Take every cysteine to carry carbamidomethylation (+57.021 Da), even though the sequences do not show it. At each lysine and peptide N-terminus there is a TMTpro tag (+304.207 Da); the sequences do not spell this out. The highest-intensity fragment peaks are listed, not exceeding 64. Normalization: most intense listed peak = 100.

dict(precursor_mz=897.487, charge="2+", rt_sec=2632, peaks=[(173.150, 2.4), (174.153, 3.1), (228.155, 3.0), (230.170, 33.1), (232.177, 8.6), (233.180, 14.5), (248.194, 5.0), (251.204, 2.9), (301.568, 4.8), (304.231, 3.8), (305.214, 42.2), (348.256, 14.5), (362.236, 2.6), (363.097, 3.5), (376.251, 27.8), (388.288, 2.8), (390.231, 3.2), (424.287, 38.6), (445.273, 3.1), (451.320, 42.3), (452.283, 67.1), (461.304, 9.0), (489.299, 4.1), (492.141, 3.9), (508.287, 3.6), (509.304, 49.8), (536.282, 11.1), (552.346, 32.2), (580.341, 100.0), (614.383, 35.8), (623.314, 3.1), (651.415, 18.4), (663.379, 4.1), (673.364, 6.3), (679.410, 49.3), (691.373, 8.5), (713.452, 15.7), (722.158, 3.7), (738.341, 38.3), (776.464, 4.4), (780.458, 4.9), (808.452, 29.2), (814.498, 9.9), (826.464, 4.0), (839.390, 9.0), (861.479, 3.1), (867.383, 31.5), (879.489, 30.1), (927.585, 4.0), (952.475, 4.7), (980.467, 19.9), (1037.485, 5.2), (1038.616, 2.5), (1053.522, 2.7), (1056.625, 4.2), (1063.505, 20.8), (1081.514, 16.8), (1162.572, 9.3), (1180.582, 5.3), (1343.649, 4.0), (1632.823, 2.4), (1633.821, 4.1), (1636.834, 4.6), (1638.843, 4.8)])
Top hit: ACSDELTVYK (prob. 99%)
Modifications: only the fixed ones; Chemical formula: C66[13C]14H130N14[15N]4O25S; Bonds covered: 9 of 9; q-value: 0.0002; Protein: Sortilin-related receptor (Sorl1, P0DSP1); Observed mass: 1792.959 Da; Residues the ladder does not order: none
Peak labels: intact tag = 305.21 | a1 = 348.26 | int(CSD) = 363.10 | b1 = 376.25 | y1 = 451.32 | int(CSDE) = 492.14 | a2 = 508.29 | b2 = 536.28 | y2 = 614.38 | b3 = 623.31 | y3 = 713.45 | b4 = 738.34 | y4 = 814.50 | a5 = 839.39 | b5 = 867.38 | y5 = 927.59 | a6 = 952.48 | b6 = 980.47 | y6-H2O = 1038.62 | a7 = 1053.52 | y6 = 1056.63 | b7-H2O = 1063.51 | b7 = 1081.51 | b8-H2O = 1162.57 | b8 = 1180.58 | b9 = 1343.65

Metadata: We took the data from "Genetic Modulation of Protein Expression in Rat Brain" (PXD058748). The analysed material came from Rattus norvegicus. Sample conditions: material: whole brain. Digestion of the proteins employed trypsin. Instrument: Orbitrap Fusion, HCD.